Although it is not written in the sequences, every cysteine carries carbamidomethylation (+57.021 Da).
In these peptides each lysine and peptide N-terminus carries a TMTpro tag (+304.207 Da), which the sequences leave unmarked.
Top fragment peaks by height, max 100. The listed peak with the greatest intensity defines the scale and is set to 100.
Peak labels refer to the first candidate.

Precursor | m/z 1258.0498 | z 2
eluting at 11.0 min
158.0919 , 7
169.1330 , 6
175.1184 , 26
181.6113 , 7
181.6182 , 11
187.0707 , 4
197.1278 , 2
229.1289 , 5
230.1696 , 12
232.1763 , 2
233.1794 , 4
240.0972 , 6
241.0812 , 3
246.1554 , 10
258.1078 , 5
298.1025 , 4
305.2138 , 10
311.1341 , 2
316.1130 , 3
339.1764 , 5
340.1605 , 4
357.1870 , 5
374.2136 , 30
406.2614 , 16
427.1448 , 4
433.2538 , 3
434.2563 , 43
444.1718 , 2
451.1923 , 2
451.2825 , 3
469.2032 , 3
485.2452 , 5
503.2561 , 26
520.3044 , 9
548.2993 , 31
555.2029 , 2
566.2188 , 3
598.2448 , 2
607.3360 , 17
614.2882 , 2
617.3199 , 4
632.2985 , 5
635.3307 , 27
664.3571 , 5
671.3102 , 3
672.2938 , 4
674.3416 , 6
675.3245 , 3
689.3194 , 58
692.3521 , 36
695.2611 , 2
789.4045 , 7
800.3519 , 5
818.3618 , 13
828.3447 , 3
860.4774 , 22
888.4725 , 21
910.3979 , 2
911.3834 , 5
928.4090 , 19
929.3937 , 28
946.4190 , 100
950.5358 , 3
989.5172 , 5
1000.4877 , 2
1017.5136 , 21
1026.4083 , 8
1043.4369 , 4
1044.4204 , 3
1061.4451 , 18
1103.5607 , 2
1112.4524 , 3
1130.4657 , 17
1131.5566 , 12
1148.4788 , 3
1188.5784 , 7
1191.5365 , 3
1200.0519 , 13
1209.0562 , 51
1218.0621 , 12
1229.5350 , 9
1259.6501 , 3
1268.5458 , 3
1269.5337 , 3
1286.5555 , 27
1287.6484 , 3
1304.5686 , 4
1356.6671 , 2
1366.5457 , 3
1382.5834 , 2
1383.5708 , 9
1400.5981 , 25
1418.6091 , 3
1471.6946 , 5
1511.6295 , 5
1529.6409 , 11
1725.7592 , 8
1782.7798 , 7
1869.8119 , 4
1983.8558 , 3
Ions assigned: 158.0919 [y1-NH3], 169.1330 [internal PV-CO], 175.1184 [y1], 187.0707 [internal EG], 197.1278 [internal PV], 229.1289 [y2-NH3], 240.0972 [internal QE-H2O], 246.1554 [y2], 258.1078 [internal QE], 298.1025 [internal EGE-H2O], 305.2138 [intact tag], 316.1130 [internal EGE], 357.1870 [y3-NH3], 374.2136 [y3], 406.2614 [a1], 434.2563 [b1], 444.1718 [internal QEGE], 485.2452 [y4-H2O], 503.2561 [y4], 520.3044 [a2], 548.2993 [b2], 607.3360 [a3], 614.2882 [y5-H2O], 617.3199 [b3-H2O], 632.2985 [y5], 635.3307 [b3], 664.3571 [a4], 671.3102 [y6-H2O], 672.2938 [y6-NH3], 674.3416 [b4-H2O], 675.3245 [b4-NH3], 689.3194 [y6], 692.3521 [b4], 789.4045 [b5], 800.3519 [y7-H2O], 818.3618 [y7], 860.4774 [a6], 888.4725 [b6], 928.4090 [y8-H2O], 929.3937 [y8-NH3], 946.4190 [y8], 989.5172 [a7], 1000.4877 [b7-NH3], 1017.5136 [b7], 1043.4369 [y9-H2O], 1044.4204 [y9-NH3], 1061.4451 [y9], 1103.5607 [a8], 1130.4657 [y10-H3PO4], 1131.5566 [b8], 1188.5784 [b9], 1209.0562 [prec-H3PO4^2+], 1229.5350 [y11-H3PO4], 1259.6501 [a10], 1286.5555 [y12-H3PO4], 1287.6484 [b10], 1356.6671 [b11-H3PO4], 1400.5981 [y13-H3PO4], 1471.6946 [b12-H3PO4], 1529.6409 [y14-H3PO4], 1725.7592 [y16-H3PO4], 1782.7798 [y17-H3PO4], 1869.8119 [y18-H3PO4], 1983.8558 [y19-H3PO4]
Leading candidate: ENSGPVENGVS(ph)DQEGEEQAR (confidence 0.99)
Mods: phosphorylation on S11
Calculated monoisotopic mass: 2514.0832 Da
Mass error: +0.7 ppm
Matched intensity: 85%
Measured neutral mass: 2514.085 Da
Order taken from the database: none

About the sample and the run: Sample: Homo sapiens. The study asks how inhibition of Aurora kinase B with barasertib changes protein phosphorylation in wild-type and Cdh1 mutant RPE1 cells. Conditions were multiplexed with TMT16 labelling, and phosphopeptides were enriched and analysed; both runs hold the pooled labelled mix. Sample details: strain: RPE1; material: cells; tmt mix: wild type and Cdh1 mutant, barasertib and untreated. Digestion protease: trypsin. Mass spectrometer: Orbitrap Eclipse. Fragmentation method: HCD.